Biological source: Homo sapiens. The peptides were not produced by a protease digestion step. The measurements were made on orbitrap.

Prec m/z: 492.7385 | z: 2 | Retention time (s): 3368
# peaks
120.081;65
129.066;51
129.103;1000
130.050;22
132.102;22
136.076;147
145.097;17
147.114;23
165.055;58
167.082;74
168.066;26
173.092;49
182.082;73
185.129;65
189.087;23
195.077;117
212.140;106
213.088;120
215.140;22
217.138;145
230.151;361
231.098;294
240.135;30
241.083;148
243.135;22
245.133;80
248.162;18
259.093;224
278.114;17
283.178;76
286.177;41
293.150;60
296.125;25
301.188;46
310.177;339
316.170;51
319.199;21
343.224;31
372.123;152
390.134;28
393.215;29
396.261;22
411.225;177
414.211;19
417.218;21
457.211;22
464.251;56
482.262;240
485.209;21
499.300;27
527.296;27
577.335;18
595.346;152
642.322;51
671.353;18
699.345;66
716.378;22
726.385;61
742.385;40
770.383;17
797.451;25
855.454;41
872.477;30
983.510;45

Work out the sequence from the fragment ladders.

For precursor m/z 492.7385 and charge 2+: neutral mass 983.462 Da.

y ladder, read from the C-terminal end, beginning with water plus a proton (19.018):
y1 182.082: +163.064 = Y
y2 310.177: +128.095 = K
y3 411.225: +101.048 = T
y4 482.262: +71.037 = A
y5 595.346: +113.084 = L/I
y6 726.385: +131.039 = M
Delta mass, final y ion to intact peptide (MH+): 258.08 = a gap consistent with E + E

b series, read from the N-terminus, starting from a proton (1.007):
b2 259.093: +258.086 = a gap consistent with E + E
b3 390.134: +131.041 = M

These steps get as far as [258.086]MLATKY, leaving the gaps open. Read L as L or I.

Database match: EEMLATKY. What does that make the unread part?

258.086: EE, 258.085 by calculation
The whole peptide comes to 983.463 Da, against 983.462 measured.

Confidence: secure
Interpreted peaks: {"136.076": "imm. Y", "145.097": "internal AT-CO", "173.092": "internal AT", "182.082": "y1", "185.129": "internal LA", "212.140": "internal TK-H2O", "217.138": "internal ML-CO", "230.151": "internal TK", "231.098": "a2", "241.083": "b2-H2O", "245.133": "internal ML", "259.093": "b2", "283.178": "internal ATK-H2O", "286.177": "internal LAT", "293.150": "y2-NH3", "301.188": "internal ATK", "310.177": "y2", "316.170": "internal MLA", "372.123": "b3-H2O", "390.134": "b3", "393.215": "y3-H2O", "411.225": "y3", "417.218": "internal MLAT", "464.251": "y4-H2O", "482.262": "y4", "485.209": "b4-H2O", "577.335": "y5-H2O", "595.346": "y5", "726.385": "y6"}